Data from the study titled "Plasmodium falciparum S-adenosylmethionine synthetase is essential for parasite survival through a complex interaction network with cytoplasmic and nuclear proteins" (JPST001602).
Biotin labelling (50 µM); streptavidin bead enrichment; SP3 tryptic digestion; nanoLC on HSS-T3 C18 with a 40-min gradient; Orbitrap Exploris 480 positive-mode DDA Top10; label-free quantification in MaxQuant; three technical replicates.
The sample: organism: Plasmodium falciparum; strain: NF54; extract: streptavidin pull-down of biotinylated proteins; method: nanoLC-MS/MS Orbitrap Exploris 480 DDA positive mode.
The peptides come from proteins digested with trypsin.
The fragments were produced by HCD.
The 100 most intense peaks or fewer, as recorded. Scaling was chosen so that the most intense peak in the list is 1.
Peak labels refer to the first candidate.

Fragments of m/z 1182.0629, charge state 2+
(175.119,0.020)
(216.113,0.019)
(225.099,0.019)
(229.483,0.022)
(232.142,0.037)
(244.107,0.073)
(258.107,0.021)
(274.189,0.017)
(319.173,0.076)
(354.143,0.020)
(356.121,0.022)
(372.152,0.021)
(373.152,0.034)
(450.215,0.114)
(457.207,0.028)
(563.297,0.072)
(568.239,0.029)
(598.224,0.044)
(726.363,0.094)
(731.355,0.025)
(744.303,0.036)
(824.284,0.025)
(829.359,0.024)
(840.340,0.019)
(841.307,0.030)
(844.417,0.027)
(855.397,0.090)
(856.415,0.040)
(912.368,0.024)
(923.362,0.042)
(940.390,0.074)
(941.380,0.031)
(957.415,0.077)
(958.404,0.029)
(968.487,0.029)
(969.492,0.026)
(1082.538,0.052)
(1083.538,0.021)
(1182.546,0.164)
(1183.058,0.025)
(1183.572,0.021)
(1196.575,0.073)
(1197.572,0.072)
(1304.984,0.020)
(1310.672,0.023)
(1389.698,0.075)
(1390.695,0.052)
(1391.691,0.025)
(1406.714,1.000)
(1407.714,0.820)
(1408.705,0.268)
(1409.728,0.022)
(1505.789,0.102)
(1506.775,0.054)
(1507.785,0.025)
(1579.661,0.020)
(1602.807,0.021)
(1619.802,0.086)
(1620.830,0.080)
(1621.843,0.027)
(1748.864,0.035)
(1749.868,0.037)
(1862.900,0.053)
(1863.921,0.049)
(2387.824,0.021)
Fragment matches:
y1	175.119
y2	232.142
y3	319.173
y4	450.215
y5	563.297
y6	726.363
y7	855.397
y8	968.487
y9	1082.538
y10	1196.575
y12	1406.714
y13	1505.789
y14	1619.802
y15	1748.864
y16	1862.900
b2	244.107
b3	373.152
b6	744.303
b8	957.415
y12-NH3	1389.698
y14-NH3	1602.807
b5-NH3	598.224
b7-H2O	840.340
b7-NH3	841.307
b8-NH3	940.390
a2	216.113
int(EQ)	258.107
int(EQN-H2O)	354.143
int(EQN)	372.152
int(NENV)	457.207
y8 isotope	969.492
y9 isotope	1083.538
y10 isotope	1197.572
y12-NH3 isotope	1390.695
y12-NH3 2nd isotope	1391.691
y12 isotope	1407.714
y15 isotope	1749.868
Top candidate: GWEQNENVPLNNIEYIMSGR (prob. 99%)
Molecular formula: C102H155N29O34S
Calculated monoisotopic mass: 2362.1012 Da
Precursor error: +4.3 ppm
Backbone bonds with an ion: 17 of 19
Residues the ladder does not order: G1-W2, P9-L10